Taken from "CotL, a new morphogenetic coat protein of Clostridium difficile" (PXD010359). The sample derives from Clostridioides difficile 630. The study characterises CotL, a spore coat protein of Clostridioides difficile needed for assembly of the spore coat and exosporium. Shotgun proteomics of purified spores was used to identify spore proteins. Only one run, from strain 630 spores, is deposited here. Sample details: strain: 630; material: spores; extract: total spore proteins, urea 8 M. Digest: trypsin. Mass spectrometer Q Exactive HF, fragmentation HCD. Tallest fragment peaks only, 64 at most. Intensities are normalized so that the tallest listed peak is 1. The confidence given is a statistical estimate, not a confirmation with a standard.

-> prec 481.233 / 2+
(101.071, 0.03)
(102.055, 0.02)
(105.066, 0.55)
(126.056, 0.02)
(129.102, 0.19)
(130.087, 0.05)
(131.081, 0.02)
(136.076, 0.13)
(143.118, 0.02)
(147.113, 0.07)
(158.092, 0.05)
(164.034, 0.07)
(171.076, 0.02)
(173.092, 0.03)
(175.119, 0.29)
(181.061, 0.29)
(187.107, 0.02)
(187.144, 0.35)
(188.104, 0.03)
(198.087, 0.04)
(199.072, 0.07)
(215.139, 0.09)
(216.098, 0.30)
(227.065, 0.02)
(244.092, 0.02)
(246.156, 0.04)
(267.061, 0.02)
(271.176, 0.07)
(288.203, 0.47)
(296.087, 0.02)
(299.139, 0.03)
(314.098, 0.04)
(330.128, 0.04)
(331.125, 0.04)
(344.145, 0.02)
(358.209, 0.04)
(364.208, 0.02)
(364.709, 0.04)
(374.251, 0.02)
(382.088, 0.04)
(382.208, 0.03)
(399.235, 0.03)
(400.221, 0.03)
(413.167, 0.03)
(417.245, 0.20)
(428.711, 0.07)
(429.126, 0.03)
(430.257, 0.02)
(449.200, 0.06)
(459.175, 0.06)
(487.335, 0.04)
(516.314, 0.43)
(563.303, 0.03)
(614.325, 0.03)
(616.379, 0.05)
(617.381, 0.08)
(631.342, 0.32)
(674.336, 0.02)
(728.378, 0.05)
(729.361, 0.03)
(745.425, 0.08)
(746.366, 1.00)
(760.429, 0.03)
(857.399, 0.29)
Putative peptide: SQDDVEIR (prob. 99%)
Monoisotopic mass: 960.4512 Da | Intensity explained: 59% | Protein match: Pyruvate carboxylase (pycA, Q18CA4) | Protein positions: 334-341 | Taxon: Clostridioides difficile
Annotated peaks:
101.071  immonium Q
102.055  immonium E
158.092  y1-NH3
175.119  y1
188.104  a2
198.087  b2-H2O
199.072  b2-NH3
216.098  b2
244.092  internal-QD
271.176  y2-NH3
288.203  y2
314.098  b3-NH3
330.128  internal-DDV
331.125  b3
344.145  internal-DVE
399.235  y3-H2O
400.221  y3-NH3
417.245  y3
428.711  y7-H2O²⁺
429.126  b4-NH3
459.175  internal-DDVE
516.314  y4
631.342  y5
746.366  y6
857.399  y7-NH3
Likely co-fragmented peptide: TLEELKAR (2+), giving b2 215.139, y2 246.156, y3 374.251, y4 487.335, y5 616.379, y6 745.425